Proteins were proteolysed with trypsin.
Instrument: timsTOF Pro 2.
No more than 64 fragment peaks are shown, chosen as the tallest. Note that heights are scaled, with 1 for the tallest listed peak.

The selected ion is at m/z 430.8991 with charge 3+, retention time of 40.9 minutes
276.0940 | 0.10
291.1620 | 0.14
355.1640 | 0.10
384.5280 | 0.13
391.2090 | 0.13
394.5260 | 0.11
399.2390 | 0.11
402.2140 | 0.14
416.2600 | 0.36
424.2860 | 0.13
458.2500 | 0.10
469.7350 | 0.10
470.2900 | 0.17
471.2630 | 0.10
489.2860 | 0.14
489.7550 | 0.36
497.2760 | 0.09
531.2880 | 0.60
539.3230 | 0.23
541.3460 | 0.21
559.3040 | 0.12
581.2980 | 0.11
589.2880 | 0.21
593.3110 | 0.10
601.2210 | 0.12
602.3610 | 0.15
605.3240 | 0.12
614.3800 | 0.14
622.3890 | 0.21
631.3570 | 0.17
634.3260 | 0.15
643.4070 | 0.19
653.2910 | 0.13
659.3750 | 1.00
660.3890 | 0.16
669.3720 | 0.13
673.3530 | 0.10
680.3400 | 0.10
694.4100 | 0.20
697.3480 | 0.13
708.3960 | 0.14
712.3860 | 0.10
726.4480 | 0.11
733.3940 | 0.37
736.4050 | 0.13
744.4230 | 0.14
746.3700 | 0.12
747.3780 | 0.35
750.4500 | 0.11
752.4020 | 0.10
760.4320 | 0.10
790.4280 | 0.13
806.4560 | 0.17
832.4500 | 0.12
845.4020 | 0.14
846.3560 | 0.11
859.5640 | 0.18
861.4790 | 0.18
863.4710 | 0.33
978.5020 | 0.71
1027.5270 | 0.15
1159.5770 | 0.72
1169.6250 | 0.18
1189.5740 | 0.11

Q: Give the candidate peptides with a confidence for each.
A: IQADGFKDQLR
Chance of being right: 99%

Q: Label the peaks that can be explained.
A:
416.2600  y3+
531.2880  y4+
659.3750  y5+
806.4560  y6+
863.4710  y7+
978.5020  y8+
489.7550  y8++
399.2390  y3-NH3+
1159.5770  y10-H2O+

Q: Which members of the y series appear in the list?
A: y3, y4, y5, y6, y7 and y8.